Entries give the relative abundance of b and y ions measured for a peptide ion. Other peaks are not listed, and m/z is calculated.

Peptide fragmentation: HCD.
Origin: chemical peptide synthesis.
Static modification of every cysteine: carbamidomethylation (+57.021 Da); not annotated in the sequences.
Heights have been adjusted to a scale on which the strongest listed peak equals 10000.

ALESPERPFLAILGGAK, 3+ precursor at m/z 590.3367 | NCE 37
147.113(4868) [y1]
185.128(10000) [b2]
218.150(2937) [y2]
275.171(3552) [y3]
314.171(1146) [b3]
332.193(8228) [y4]
401.203(158) [b4]
445.277(5815) [y5]
445.279(5815) [y9(2+)]
493.805(154) [y10(2+)]
514.264(1173) [b9(2+)]
558.361(1832) [y6]
570.806(354) [b10(2+)]
571.856(1326) [y11(2+)]
629.398(1997) [y7]
636.377(437) [y12(2+)]
684.904(7339) [y13(2+)]
719.409(403) [b13(2+)]
728.420(9185) [y14(2+)]
742.482(652) [y8]
792.941(8462) [y15(2+)]
849.483(337) [y16(2+)]
889.551(199) [y9]
986.603(1835) [y10]
1027.521(2517) [b9]
1140.605(1875) [b10]
1271.747(147) [y12]

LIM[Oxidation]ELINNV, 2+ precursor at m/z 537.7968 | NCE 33
118.086(1951) [y1]
227.175(1998) [b2]
232.129(1137) [y2]
374.211(2251) [b3]
503.253(10000) [b4]
616.337(6353) [b5]
729.422(1934) [b6]

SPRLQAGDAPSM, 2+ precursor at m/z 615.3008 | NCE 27
150.058(488) [y1]
185.092(1124) [b2]
237.090(634) [y2]
334.143(6685) [y3]
405.180(589) [y4]
413.214(396) [b8(2+)]
448.733(679) [b9(2+)]
454.277(154) [b4]
497.259(699) [b10(2+)]
540.775(381) [b11(2+)]
582.336(675) [b5]
648.266(224) [y7]
653.373(478) [b6]
710.394(140) [b7]
825.421(3770) [b8]
896.458(10000) [b9]
1080.543(585) [b11]

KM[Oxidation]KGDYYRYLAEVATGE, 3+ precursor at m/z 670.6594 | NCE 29
148.060(10000) [y1]
205.082(7568) [y2]
276.138(409) [b2]
306.130(3867) [y3]
377.167(475) [y4]
667.832(935) [b10(2+)]
703.350(1121) [b11(2+)]
717.849(640) [y12(2+)]
767.872(8047) [b12(2+)]
817.406(6509) [b13(2+)]
852.924(5684) [b14(2+)]
903.448(1779) [b15(2+)]
931.959(1205) [b16(2+)]

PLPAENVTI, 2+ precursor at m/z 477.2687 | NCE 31
132.102(9609) [y1]
211.144(5098) [b2]
233.150(10000) [y2]
379.234(2048) [b4]
508.277(3323) [b5]
622.320(9624) [b6]
721.388(3201) [b7]

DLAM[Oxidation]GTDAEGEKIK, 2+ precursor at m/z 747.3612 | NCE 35
147.113(2245) [y1]
229.118(10000) [b2]
260.197(1812) [y2]
300.155(8232) [b3]
387.721(146) [y7(2+)]
388.292(2622) [y3]
447.191(891) [b4]
495.759(286) [y9(2+)]
504.212(223) [b5]
517.334(636) [y4]
524.269(617) [y10(2+)]
574.356(3354) [y5]
597.787(1862) [y11(2+)]
605.260(160) [b6]
633.306(1735) [y12(2+)]
689.848(338) [y13(2+)]
703.398(1735) [y6]
720.287(108) [b7]
774.436(3423) [y7]
791.324(116) [b8]
889.463(2729) [y8]
990.510(1544) [y9]
1047.532(7114) [y10]
1194.567(1296) [y11]
1265.604(549) [y12]

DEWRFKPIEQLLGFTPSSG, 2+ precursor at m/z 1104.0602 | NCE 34
245.077(544) [b2]
250.103(800) [y3]
347.156(10000) [y4]
448.204(2969) [y5]
587.257(1110) [b4]
665.333(856) [b10(2+)]
721.875(1150) [b11(2+)]
734.326(809) [b5]
765.378(674) [y8]
778.417(573) [b12(2+)]
806.928(699) [b13(2+)]
862.421(4624) [b6]
880.462(968) [b14(2+)]
930.986(476) [b15(2+)]
1072.557(708) [b8]
1201.600(754) [b9]
1329.659(510) [b10]
1442.743(474) [b11]

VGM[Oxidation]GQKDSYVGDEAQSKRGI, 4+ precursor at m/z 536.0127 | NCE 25
132.102(36) [y1]
157.097(627) [b2]
189.123(32) [y2]
280.679(46) [y5(2+)]
304.133(203) [b3]
344.709(86) [y6(2+)]
345.224(145) [y3]
354.184(64) [y10(3+)]
361.154(58) [b4]
366.671(355) [b7(2+)]
380.227(626) [y7(2+)]
387.207(696) [y11(3+)]
410.187(311) [b8(2+)]
441.561(177) [y12(3+)]
444.749(926) [y8(2+)]
473.319(123) [y4]
489.213(249) [b5]
491.719(735) [b9(2+)]
502.262(686) [y9(2+)]
530.773(10000) [y10(2+)]
541.253(447) [b10(2+)]
551.613(366) [y15(3+)]
560.352(424) [y5]
580.307(5601) [y11(2+)]
594.299(136) [y16(3+)]
613.306(2078) [y17(3+)]
617.308(86) [b6]
627.277(139) [b12(2+)]
661.839(1143) [y12(2+)]
662.318(3193) [y18(3+)]
681.325(8618) [y19(3+)]
688.410(412) [y6]
691.798(118) [b13(2+)]
705.355(582) [y13(2+)]
732.334(160) [b7]
759.447(148) [y7]
762.868(470) [y14(2+)]
819.367(478) [b8]
826.916(174) [y15(2+)]
888.490(79) [y8]
919.456(84) [y17(2+)]
982.430(942) [b9]
1060.538(125) [y10]